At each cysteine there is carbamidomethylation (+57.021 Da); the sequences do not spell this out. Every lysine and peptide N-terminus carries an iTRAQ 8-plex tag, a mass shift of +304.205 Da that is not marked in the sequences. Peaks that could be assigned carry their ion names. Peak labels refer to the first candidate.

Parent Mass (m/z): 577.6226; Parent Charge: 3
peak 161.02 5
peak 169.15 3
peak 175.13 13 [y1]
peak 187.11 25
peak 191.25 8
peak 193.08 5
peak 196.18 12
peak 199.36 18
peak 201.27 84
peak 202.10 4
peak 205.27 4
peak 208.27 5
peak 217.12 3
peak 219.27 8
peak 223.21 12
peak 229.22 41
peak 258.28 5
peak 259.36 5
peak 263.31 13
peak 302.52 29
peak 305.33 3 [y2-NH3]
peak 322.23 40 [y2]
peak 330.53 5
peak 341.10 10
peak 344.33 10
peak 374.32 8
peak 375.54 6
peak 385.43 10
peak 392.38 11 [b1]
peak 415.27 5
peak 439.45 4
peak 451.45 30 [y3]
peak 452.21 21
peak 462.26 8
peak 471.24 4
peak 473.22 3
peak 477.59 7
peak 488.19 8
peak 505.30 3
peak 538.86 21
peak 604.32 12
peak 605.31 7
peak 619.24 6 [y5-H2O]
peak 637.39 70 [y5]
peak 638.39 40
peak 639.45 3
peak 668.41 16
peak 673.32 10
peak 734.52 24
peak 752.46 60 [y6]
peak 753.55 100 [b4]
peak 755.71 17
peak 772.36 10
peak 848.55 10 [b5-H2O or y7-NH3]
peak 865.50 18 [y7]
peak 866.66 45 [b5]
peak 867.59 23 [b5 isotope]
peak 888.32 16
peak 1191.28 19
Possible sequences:
1) SVFDILDGEEM[+15.9949]R, secure, 99%
Modified residues: oxidation on M11
Formula: C67[13C]7H119N18[15N]O26S
Theoretical neutral mass: 1729.8500 Da
Precursor mass error: -2.3 ppm
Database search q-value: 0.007
Source protein: Cap-specific mRNA (nucleoside-2'-O-)-methyltransferase 1 (Cmtr1, Q5U2Z5)
Observed mass: 1729.846 Da
Order not fixed by the main ion series: V2-D4, G8-E9

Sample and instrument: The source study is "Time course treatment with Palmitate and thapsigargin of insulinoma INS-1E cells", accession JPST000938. The sample derives from Rattus rattus. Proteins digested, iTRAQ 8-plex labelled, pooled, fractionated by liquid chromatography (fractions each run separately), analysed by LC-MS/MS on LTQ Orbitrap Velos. The sample: material: INS-1E insulinoma cells; strain: INS-1E. The digest was prepared with trypsin. Recorded with CID fragmentation (instrument: LTQ Orbitrap Velos). MS2 resolution: low (0.5 m/z tolerance).